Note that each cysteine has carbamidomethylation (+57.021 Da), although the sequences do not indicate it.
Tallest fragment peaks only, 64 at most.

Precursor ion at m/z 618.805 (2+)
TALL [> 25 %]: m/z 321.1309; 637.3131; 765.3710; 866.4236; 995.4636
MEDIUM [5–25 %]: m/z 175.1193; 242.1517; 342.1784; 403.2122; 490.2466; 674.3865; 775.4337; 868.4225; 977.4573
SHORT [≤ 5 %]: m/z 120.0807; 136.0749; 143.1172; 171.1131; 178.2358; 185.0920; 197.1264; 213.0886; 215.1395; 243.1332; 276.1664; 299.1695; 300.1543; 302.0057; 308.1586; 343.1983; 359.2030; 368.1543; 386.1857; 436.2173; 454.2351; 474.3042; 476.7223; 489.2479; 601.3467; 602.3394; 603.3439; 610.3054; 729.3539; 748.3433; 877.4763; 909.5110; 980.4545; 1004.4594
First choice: AGLETQFSPMR
Certainty: 0.99
PTMs: none
Elemental formula: C53H85N15O17S
Monoisotopic mass: 1235.5969 Da
Share of listed intensity explained: 58%
Bond coverage: 7 of 10
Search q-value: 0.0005
Protein match: Uncharacterized protein LOC113500331 (LOC113500331, A0A7E5W884)
Ion assignments: F immonium = 120.0807, internal-GL-CO = 143.1172, internal-GL = 171.1131, y1 = 175.1193, internal-SP = 185.0920, internal-LE-CO = 215.1395, b3 = 242.1517, internal-LE = 243.1332, internal-GLE = 300.1543, y3-NH3 = 386.1857, y3 = 403.2122, b5-H2O = 454.2351, y4 = 490.2466, y5 = 637.3131, b7-H2O = 729.3539, y6-NH3 = 748.3433, y6 = 765.3710, y7 = 866.4236, y8-H2O = 977.4573, y8 = 995.4636

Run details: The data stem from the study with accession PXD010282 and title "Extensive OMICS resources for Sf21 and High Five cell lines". Organisms in this study: Spodoptera frugiperda and Trichoplusia ni. Sample details: strain: High Five; material: cells; extract: tryptic peptides, high pH reversed-phase prefractionated; method: MaxQuant Andromeda peak list, HCD FTMS. Digestion: trypsin. Fragment peaks have been charge-reduced to 1+ wherever their charge could be determined.